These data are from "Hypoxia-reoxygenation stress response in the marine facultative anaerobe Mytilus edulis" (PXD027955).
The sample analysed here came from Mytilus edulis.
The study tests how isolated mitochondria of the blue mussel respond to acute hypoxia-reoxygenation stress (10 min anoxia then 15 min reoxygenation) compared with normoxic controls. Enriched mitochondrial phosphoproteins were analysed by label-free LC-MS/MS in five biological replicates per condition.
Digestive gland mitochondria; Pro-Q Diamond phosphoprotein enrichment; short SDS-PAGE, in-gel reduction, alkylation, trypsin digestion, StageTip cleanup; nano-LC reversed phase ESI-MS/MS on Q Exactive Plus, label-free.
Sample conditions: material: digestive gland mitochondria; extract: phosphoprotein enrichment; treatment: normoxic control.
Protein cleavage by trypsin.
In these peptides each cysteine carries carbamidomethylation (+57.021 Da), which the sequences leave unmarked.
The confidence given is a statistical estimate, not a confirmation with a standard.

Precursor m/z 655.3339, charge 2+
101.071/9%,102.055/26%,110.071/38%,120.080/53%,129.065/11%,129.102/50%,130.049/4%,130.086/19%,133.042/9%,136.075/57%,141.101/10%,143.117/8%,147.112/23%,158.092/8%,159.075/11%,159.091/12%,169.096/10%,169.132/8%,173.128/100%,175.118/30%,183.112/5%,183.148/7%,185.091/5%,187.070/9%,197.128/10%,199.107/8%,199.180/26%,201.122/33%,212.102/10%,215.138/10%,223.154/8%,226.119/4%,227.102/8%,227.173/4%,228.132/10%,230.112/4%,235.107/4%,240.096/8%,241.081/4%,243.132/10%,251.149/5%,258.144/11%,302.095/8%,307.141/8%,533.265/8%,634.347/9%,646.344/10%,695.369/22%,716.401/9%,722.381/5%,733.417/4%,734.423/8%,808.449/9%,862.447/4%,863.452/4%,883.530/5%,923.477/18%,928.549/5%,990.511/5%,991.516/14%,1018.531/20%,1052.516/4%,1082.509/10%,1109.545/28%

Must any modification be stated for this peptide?
No modification to report.

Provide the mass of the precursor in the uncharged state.
1308.653 Da, i.e. (m/z − 1.00728) × 2.

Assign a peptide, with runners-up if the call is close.
SLGEDISFNTVK, 99%

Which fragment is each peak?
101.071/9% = unassigned,102.055/26% = Imm-E,110.071/38% = unassigned,120.080/53% = Imm-F,129.065/11% = unassigned,129.102/50% = y1-18,130.049/4% = unassigned,130.086/19% = y1-17,133.042/9% = unassigned,136.075/57% = unassigned,141.101/10% = unassigned,143.117/8% = unassigned,147.112/23% = y1,158.092/8% = unassigned,159.075/11% = unassigned,159.091/12% = unassigned,169.096/10% = unassigned,169.132/8% = unassigned,173.128/100% = a2,175.118/30% = unassigned,183.112/5% = b2-18,183.148/7% = unassigned,185.091/5% = unassigned,187.070/9% = unassigned,197.128/10% = unassigned,199.107/8% = unassigned,199.180/26% = unassigned,201.122/33% = b2,212.102/10% = unassigned,215.138/10% = unassigned,223.154/8% = unassigned,226.119/4% = unassigned,227.102/8% = unassigned,227.173/4% = unassigned,228.132/10% = unassigned,230.112/4% = unassigned,235.107/4% = unassigned,240.096/8% = unassigned,241.081/4% = unassigned,243.132/10% = unassigned,251.149/5% = unassigned,258.144/11% = b3,302.095/8% = internal-GED,307.141/8% = unassigned,533.265/8% = unassigned,634.347/9% = unassigned,646.344/10% = unassigned,695.369/22% = y6,716.401/9% = unassigned,722.381/5% = unassigned,733.417/4% = unassigned,734.423/8% = unassigned,808.449/9% = y7,862.447/4% = unassigned,863.452/4% = unassigned,883.530/5% = unassigned,923.477/18% = y8,928.549/5% = unassigned,990.511/5% = unassigned,991.516/14% = unassigned,1018.531/20% = unassigned,1052.516/4% = y9,1082.509/10% = unassigned,1109.545/28% = y10